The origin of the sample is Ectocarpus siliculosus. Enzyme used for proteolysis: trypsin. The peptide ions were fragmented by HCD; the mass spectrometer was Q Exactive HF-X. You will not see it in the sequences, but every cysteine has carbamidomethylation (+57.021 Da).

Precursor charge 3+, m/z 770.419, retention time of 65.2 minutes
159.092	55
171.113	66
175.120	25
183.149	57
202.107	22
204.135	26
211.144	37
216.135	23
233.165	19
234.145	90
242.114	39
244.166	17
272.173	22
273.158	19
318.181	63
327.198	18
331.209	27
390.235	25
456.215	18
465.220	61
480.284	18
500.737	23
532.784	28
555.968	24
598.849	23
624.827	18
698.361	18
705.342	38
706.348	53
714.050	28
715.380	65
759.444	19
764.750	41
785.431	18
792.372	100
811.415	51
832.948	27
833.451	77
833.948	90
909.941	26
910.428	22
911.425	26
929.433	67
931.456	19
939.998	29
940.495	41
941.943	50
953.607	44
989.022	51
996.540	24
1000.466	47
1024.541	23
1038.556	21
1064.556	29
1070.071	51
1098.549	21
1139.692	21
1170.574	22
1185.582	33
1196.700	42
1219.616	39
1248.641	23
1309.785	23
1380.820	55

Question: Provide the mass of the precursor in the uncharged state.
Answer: (m/z − 1.00728) × 3 = 2308.235 Da.

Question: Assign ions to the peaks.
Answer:
- y2, 234.145
- y4, 390.235
- y7, 705.342
- y8, 792.372
- y9, 929.433
- y9++, 465.220
- y10, 1000.466
- y10++, 500.737
- y12, 1170.574
- y18++, 939.998
- y19++, 996.540
- y20++, 1070.071
- b2, 171.113
- b3, 318.181
- b11, 1196.700
- b11++, 598.849
- b12, 1309.785
- b13, 1380.820
- b14++, 759.444
- b19++, 989.022
- b20++, 1038.556
- y2-H2O, 216.135
- y9-H2O, 911.425
- y9-H2O++, 456.215
- prec-NH3+++, 764.750
- immonium W, 159.092
- y18++ isotope, 940.495

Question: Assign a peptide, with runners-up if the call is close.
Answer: AVFIGRPVLWGLAHSGEEGVSK
Match confidence: 0.99
Not ruled out: none found

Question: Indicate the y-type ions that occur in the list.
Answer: y2, y4, y7, y8, y9, y10, y12, y18, y19 and y20.

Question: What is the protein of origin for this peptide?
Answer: Glycolate Oxidase (GOX, D8LDI6), residues 334 to 355.

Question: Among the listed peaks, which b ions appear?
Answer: b2, b3, b11, b12, b13, b14, b19 and b20.

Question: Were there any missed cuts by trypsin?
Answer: None were missed.